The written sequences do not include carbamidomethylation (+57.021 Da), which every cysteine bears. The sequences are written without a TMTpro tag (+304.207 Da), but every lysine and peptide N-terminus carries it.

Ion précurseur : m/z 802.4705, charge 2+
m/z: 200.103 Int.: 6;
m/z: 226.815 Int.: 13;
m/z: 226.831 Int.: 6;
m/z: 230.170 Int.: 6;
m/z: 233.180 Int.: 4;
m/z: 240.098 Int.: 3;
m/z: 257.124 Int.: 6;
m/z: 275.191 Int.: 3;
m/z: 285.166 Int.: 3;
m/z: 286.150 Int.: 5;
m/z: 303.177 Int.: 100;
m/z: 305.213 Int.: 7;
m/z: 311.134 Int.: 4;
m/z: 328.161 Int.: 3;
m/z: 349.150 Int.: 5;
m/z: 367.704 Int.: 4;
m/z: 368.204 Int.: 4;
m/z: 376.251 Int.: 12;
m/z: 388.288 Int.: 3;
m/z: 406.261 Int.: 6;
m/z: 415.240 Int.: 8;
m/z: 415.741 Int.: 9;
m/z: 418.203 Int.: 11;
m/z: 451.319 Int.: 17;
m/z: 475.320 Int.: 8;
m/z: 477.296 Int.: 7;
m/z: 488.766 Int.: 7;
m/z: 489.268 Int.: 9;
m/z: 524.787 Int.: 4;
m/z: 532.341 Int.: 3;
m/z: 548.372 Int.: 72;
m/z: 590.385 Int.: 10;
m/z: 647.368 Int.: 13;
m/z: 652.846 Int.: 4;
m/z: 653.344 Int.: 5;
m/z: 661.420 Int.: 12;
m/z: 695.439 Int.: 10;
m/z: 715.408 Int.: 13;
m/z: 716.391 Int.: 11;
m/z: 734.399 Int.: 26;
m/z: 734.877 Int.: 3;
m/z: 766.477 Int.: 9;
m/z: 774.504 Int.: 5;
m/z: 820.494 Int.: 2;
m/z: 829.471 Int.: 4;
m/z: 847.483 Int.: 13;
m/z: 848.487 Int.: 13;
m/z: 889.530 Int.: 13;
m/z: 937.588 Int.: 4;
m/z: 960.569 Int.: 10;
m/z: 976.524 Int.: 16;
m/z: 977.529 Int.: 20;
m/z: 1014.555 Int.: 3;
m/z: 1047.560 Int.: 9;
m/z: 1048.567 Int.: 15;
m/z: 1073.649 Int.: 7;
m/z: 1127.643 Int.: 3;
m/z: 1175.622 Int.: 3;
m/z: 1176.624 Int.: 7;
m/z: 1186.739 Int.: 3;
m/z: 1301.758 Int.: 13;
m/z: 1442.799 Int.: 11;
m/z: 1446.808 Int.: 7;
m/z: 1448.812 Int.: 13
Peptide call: TALAIDAIIN[Deamidated]QR
P(correct): 99%
Modified residues: deamidation on N10 | Formula: C64[13C]7H123N17[15N]2O22 | Theoretical neutral mass: 1602.9266 Da | Precursor neutral mass: 1602.926 Da | Residues the ladder does not order: Q11-R12
Peaks accounted for:
285.166: y2-18
286.150: y2-17
303.177: y2
305.213: intact tag
406.261: b1
418.203: y3
477.296: b2
590.385: b3
661.420: b4
715.408: y6
774.504: b5
889.530: b6
960.569: b7
1014.555: y9
1073.649: b8
1127.643: y10
1186.739: b9
1301.758: b10

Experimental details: The sample was digested using trypsin. The mass spectrometer was Orbitrap Fusion Lumos.